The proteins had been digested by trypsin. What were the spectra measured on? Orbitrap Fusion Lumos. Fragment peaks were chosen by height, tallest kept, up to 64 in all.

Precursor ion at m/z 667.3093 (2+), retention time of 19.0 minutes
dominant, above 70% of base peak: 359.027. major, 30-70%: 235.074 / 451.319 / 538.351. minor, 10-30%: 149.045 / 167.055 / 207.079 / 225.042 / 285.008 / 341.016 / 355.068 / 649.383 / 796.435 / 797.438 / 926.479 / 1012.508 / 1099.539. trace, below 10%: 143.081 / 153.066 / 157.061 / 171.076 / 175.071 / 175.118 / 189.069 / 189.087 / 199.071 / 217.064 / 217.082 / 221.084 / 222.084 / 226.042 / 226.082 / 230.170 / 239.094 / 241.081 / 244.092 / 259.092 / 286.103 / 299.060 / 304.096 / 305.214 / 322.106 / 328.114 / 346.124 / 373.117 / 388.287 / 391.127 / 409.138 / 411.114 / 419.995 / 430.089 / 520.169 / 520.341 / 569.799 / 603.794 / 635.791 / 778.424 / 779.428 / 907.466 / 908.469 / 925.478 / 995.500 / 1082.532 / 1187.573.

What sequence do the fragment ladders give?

Converting the precursor at m/z 667.3093 (2+) to neutral mass gives 1332.604 Da.

y series, C-terminal end first, starting from the mass of water plus a proton (19.018):
y1 451.319: +432.301 = K(+304.21)
y2 538.351: +87.032 = S
y4 796.435: +258.084 = a mass that would fit E + E
y5 925.478: +129.043 = E
y6 1012.508: +87.030 = S
y7 1099.539: +87.031 = S
Step from the final y ion to the whole peptide (MH+): 234.07 = possibly M(+15.99) + S

The b ladder begins at 1.007 (a proton) and is read from the N-terminus:
b2 235.074: +234.067 = possibly M(+15.99) + S
b3 322.106: +87.032 = S
b4 409.138: +87.032 = S

Result: [234.067]SSE[258.084]SK[TMTpro], incomplete where a mass is shown.

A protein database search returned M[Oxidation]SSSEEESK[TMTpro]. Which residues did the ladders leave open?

M[Oxidation]S accounts for the 234.067 gap (calc. 234.067).
EE accounts for the 258.084 gap (calc. 258.085).
Total: 1332.604 Da calculated, 1332.604 Da from the precursor.

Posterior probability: 99%
Labelled peaks:
m/z 451.32: y1
m/z 538.35: y2
m/z 796.44: y4
m/z 925.48: y5
m/z 1012.51: y6
m/z 1099.54: y7
m/z 235.07: b2
m/z 322.11: b3
m/z 409.14: b4
m/z 520.34: y2-H2O
m/z 649.38: y3-H2O
m/z 778.42: y4-H2O
m/z 907.47: y5-H2O
m/z 171.08: b2-CH4SO
m/z 217.06: b2-H2O
m/z 304.10: b3-H2O
m/z 391.13: b4-H2O
m/z 520.17: b5-H2O
m/z 207.08: a2
m/z 157.06: int SS-H2O
m/z 175.07: int SS
m/z 189.09: int SE-CO
m/z 199.07: int SE-H2O
m/z 217.08: int SE
m/z 241.08: int EE-H2O
m/z 259.09: int EE
m/z 328.11: int SEE-H2O
m/z 346.12: int SEE
m/z 305.21: intact tag